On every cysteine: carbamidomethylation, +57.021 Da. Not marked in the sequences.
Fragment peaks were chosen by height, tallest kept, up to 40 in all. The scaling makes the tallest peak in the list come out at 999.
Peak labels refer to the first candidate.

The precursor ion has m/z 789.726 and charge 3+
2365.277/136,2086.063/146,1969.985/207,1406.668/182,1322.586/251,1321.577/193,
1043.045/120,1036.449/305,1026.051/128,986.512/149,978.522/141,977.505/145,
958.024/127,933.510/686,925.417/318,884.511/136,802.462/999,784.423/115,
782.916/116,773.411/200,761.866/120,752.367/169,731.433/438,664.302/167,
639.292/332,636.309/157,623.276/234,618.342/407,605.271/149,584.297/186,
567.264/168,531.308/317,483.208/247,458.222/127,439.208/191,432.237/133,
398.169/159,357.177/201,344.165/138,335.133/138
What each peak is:
357.177: int. AIGD
398.169: b4
432.237: y4
439.208: int. PGFH
483.208: b9^2
531.308: y5
618.342: y6
731.433: y7
802.462: y8
933.510: y9
1036.449: b10
1321.577: b13
1322.586: b13 13C
1969.985: y19
Peptide candidates:
- [Delta:H(2)C(2)]-EGANPGFHEAIGDIMALSVSTPK (less likely)

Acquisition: The sample originates from Mus musculus. Sample conditions: material: sperm from caudal epididymis; time: 8 weeks old; multiplexed genotypes: Tmem232 knockout and wild type. Proteins were cut into peptides with trypsin. Analysis was carried out on timsTOF Pro. Fragment peaks have been charge-reduced to 1+ wherever their charge could be determined.